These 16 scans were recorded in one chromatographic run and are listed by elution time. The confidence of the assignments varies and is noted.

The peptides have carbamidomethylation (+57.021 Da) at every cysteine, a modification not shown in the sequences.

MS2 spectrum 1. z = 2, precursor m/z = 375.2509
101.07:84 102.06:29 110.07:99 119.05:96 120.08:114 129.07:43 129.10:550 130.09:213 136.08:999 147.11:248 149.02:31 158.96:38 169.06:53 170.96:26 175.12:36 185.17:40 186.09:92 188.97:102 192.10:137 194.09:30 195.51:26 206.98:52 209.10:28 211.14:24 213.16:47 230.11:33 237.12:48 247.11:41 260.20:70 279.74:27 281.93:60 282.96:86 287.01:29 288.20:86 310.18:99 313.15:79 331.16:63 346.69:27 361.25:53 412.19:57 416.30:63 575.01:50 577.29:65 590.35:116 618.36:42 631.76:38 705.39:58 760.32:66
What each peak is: none made
Matches: none found

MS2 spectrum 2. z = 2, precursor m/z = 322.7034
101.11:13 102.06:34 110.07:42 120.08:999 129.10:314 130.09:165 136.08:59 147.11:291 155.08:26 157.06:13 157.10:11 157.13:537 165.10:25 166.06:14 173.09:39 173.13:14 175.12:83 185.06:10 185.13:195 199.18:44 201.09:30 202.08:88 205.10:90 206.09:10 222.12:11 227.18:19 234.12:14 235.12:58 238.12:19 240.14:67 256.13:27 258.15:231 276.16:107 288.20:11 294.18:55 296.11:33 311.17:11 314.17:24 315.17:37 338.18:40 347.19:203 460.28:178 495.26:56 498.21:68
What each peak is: none made
Matches: no peptide assigned

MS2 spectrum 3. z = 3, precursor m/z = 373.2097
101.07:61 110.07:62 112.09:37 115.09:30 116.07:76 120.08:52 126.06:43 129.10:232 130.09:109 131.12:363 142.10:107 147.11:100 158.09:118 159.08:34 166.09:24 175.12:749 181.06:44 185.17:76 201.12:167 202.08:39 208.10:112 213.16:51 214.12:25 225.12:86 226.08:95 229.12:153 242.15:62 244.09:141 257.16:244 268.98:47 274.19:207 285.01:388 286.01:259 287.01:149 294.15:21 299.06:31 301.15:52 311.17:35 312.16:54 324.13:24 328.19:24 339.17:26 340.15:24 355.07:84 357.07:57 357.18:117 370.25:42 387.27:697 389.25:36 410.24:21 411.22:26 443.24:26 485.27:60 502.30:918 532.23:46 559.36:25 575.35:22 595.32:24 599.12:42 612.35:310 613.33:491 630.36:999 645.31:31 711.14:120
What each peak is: none made
Matches: no peptide assigned

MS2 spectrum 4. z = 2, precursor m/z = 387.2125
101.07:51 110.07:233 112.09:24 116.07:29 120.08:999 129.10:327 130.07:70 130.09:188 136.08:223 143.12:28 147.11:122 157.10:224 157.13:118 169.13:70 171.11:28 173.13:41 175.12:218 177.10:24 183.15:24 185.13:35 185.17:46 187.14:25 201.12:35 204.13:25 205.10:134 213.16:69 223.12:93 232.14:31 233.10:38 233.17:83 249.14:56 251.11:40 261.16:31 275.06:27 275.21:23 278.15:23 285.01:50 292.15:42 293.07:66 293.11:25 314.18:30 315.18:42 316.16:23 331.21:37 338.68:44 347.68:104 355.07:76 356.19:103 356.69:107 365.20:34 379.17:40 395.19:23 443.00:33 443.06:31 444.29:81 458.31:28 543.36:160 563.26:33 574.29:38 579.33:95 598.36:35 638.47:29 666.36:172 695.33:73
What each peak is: none made
Matches: no peptide assigned

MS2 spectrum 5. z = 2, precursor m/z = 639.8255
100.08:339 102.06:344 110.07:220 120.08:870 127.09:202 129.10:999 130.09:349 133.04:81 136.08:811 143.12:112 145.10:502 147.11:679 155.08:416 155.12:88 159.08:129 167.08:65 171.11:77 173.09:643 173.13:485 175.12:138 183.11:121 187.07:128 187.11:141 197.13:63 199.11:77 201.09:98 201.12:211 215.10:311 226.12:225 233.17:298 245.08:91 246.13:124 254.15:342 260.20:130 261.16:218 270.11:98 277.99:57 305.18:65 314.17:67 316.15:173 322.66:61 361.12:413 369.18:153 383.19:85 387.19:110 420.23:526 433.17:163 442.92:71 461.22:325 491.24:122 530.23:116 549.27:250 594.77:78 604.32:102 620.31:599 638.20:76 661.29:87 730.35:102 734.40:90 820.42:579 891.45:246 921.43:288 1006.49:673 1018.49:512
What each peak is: {"y1 +K": 147.11, "y2 +I": 260.20, "y3 +C": 420.23, "y4 +E": 549.27, "y5 +A": 620.31, "y7 +SI": 820.42, "y8 +A": 891.45, "y9 +D": 1006.49, "b2 +AT": 173.09, "b4 +VD": 387.19, "y1-H2O": 129.10, "y1-NH3": 130.09, "b2-H2O": 155.08, "b3-H2O": 254.15, "b4-H2O": 369.18, "a2": 145.10, "internal-IAE": 314.17, "internal-TVD": 316.15, "internal-AEC": 361.12, "imm E": 102.06, "imm C(cam)": 133.04}
Matches: {"ATVDASIAECIK as its M+1 isotope": "90%"}
Monoisotopic mass: 1276.6333 Da | Backbone bonds with an ion: 9 of 11

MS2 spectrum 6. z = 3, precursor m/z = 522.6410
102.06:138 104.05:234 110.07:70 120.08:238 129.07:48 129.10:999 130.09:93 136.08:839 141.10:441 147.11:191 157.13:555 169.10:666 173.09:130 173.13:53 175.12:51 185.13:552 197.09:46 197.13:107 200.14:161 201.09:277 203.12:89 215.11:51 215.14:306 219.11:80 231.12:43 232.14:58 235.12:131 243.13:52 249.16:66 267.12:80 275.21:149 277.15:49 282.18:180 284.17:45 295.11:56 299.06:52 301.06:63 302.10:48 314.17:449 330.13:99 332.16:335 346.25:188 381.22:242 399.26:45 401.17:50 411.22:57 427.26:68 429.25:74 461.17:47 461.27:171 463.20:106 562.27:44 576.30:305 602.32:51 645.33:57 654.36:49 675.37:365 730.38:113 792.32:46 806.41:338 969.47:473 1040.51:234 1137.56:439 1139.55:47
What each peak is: {"y1 +K": 147.11, "y2 +H": 284.17, "y3 +P": 381.22, "y6 +SSV": 654.36, "y1-H2O": 129.10, "y1-NH3": 130.09, "y4-NH3²⁺": 232.14, "b4-NH3²⁺": 197.13, "imm E": 102.06, "imm H": 110.07, "imm F": 120.08}
Matches: {"KIPAIFIESSVPHK": "35%"}
Probable co-eluting peptide: LAEIPAYMVDDAKK (3+, m/z 521.94): b2 185.13, y2 275.21, b3 314.17, y3 346.25, b4 427.26, y4 461.27, y5 576.30, y6 675.37, y7 806.41, y8 969.47, y9 1040.51, y10 1137.56

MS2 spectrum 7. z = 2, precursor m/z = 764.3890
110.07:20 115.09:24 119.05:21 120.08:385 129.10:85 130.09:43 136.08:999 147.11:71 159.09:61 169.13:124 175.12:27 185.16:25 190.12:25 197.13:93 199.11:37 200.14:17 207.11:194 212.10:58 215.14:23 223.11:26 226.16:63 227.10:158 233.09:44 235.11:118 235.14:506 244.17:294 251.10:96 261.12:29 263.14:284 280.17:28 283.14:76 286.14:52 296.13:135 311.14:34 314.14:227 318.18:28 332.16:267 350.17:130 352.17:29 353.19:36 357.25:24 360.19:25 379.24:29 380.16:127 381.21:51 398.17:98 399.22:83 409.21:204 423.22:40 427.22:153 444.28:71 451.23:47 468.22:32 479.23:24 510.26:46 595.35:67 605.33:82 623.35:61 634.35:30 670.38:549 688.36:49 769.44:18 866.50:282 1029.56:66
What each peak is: none made
Matches: unidentified
Some peaks fit a peptide that may have been co-isolated: VYSFYPVPESLPK (2+, m/z 763.40): y1 147.11, y2 244.17, b2 263.14, b3 350.17, y3 357.25, y4 444.28, y6 670.38, y8 866.50, y9 1029.56

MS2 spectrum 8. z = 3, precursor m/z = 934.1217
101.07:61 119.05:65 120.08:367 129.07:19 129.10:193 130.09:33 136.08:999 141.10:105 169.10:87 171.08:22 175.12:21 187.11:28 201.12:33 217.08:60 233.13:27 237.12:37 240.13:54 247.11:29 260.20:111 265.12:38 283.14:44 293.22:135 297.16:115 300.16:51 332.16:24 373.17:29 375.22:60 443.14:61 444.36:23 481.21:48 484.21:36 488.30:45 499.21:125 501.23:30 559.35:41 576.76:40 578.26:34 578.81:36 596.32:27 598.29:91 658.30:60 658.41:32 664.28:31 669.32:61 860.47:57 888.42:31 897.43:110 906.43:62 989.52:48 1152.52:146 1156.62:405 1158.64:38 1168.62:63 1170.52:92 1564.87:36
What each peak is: none made
Matches: no peptide assigned
Some peaks fit a peptide that may have been co-isolated: SEEKPSFTYTYFYPAQSDVAIDIK (3+, m/z 933.79): b2 217.08, y2 260.20, y3 375.22, y5 559.35, b6 658.30, y6 658.41, y8 860.47, b8 906.43, y11 1156.62

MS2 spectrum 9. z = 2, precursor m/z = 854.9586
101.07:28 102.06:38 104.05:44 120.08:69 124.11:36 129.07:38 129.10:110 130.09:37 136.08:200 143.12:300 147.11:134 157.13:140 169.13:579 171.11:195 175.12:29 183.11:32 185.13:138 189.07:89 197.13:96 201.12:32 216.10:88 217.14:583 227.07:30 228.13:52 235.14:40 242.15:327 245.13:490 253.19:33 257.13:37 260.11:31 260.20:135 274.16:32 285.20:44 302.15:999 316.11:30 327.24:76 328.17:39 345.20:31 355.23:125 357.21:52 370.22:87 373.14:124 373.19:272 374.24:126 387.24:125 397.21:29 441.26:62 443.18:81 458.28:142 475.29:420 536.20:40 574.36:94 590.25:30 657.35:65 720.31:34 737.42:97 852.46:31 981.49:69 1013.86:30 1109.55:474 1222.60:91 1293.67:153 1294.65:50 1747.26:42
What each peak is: none made
Matches: no reliable match
Some peaks fit a peptide that may have been co-isolated: LMGIALGAEDYVTNLK (2+, m/z 854.46): y1 147.11, b2 245.13, y2 260.20, b3 302.15, y3 374.24, y4 475.29, y5 574.36, y6 737.42, y8 981.49, y10 1109.55, y12 1293.67

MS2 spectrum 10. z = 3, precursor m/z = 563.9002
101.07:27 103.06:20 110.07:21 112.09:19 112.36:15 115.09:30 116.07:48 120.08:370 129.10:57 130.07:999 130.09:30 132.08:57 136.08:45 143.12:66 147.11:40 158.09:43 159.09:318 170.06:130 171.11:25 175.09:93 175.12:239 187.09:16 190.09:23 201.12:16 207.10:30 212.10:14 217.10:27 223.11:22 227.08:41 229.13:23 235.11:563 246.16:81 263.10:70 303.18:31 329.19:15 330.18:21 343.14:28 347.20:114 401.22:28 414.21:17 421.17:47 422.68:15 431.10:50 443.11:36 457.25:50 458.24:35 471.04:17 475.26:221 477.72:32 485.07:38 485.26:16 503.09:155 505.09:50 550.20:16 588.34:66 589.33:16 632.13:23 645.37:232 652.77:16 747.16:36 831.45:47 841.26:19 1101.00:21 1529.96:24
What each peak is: none made
Matches: none found

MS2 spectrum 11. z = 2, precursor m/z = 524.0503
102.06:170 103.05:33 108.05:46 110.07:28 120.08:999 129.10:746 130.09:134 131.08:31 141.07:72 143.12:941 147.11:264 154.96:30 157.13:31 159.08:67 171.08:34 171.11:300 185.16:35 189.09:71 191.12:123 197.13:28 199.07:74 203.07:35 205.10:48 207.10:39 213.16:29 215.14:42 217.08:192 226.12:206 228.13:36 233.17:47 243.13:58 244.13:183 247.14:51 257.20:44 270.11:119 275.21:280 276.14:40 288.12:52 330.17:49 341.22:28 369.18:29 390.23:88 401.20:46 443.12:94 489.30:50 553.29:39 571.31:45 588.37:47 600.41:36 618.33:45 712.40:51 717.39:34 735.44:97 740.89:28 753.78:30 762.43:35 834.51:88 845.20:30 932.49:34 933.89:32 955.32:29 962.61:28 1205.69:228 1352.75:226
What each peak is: none made
Matches: no reliable match
Some peaks fit a peptide that may have been co-isolated: GLASELVAFGADKVFVVDKK (4+, m/z 524.05): y1 147.11, b2 171.11, y2 275.21, y3 390.23, y4 489.30, y5 588.37, y6 735.44, y7 834.51, y8 962.61, y11 1205.69, y12 1352.75

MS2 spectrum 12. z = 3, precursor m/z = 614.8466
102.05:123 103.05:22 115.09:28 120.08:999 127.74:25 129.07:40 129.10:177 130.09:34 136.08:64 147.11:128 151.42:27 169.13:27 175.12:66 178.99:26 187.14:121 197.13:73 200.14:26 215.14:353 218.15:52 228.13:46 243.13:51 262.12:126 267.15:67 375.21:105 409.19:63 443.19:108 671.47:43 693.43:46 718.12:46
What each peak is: none made
Matches: unknown

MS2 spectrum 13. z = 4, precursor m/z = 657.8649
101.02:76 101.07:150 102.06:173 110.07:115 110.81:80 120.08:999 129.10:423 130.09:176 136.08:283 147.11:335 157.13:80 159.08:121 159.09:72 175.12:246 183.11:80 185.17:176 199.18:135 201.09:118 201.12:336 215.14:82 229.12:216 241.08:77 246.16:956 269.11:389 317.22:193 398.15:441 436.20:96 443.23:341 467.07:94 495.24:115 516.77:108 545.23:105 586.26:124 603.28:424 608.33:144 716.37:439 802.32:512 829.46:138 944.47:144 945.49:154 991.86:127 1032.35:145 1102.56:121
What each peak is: none made
Matches: not identified
Some peaks fit a peptide that may have been co-isolated: MHEFQEIIDLLQNDAR (3+, m/z 657.99): y1 175.12, y2 246.16, b2 269.11, b3 398.15, y5 603.28, y6 716.37, b6 802.32, y7 829.46, y8 944.47

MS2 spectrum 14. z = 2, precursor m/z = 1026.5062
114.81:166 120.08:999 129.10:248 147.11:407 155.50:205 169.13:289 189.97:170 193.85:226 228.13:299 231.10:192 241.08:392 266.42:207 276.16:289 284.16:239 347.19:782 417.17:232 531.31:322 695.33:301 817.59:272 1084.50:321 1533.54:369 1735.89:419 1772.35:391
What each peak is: none made
Matches: none found

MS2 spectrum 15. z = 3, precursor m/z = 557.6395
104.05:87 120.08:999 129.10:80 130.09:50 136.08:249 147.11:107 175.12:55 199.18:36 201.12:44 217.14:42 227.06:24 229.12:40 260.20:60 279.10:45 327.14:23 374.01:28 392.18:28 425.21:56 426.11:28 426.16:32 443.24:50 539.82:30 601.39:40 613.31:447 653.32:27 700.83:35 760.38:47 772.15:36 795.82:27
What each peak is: {"y1 +K": 147.11, "y2 +I": 260.20, "y5 +DLL": 601.39, "b5": 613.31, "b6 +F": 760.38, "y1-H2O": 129.10, "y1-NH3": 130.09, "a2": 217.14, "internal-DL-CO": 201.12, "internal-DL": 229.12, "internal-YD": 279.10, "internal-YDL": 392.18, "internal-FYD": 426.16, "imm M": 104.05, "imm F": 120.08, "imm Y": 136.08}
Matches: {"MIRPDFFYDLLIK": "98%"}
Monoisotopic mass: 1669.8902 Da | Backbone bonds with an ion: 5 of 12

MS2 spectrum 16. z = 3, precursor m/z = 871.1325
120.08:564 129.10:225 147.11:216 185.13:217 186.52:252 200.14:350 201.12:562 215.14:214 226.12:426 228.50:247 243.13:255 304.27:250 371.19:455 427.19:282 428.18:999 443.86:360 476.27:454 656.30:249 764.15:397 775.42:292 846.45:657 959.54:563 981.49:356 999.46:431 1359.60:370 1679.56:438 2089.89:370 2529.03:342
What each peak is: {"y1 +K": 147.11, "y4 +SLE": 476.27, "y7 +DLA": 775.42, "y8 +A": 846.45, "y9 +L": 959.54, "b6": 656.30, "b9 +IET": 999.46, "y1-H2O": 129.10, "a2": 201.12, "internal-ALAD": 371.19, "internal-DPQS": 428.18}
Matches: {"IDPQSDIETINIELALADLASLEK": "90%"}
Monoisotopic mass: 2610.3640 Da | Backbone bonds with an ion: 7 of 23

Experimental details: Sample conditions: material: cell pellet. Proteolytic enzyme: trypsin. What were the spectra measured on? Q Exactive.